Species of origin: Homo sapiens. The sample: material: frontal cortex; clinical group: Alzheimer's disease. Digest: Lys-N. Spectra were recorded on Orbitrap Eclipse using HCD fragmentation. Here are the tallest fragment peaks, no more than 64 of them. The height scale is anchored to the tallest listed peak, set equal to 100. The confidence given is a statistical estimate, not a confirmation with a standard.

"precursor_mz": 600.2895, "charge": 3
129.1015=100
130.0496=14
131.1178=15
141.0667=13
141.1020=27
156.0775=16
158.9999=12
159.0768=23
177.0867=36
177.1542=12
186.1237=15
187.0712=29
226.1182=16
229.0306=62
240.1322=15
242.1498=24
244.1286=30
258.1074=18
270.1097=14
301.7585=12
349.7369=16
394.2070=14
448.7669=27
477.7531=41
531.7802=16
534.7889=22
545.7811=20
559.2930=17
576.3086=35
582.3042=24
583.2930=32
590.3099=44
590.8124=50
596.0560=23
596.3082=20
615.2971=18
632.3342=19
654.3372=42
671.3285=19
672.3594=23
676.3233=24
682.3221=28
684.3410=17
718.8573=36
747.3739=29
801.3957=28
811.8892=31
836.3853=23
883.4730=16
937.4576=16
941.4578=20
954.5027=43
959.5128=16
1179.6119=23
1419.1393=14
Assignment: KE[+57.0215]DLRPSAPQQEGEAS, speculative, 25% or KED[+57.0215]LRPSAPQQEGEAS, speculative, 20% or K[+57.0215]EDLRPSAPQQEGEAS, speculative, 15% or [+57.0215]-KEDLRPSAPQQEGEAS, speculative, 10%
Precursor neutral mass: 1797.847 Da
Ions assigned for the leading candidate: 177.0867 y2+, 883.4730 b7+, 954.5027 b8+, 477.7531 b8++, 1179.6119 b10+, 590.3099 b10++, 654.3372 b11++, 718.8573 b12++, 747.3739 b13++, 811.8892 b14++, 159.0768 y2-H2O+, 676.3233 y13-H2O++, 258.1074 int(GEA), 590.8124 b10++ M+1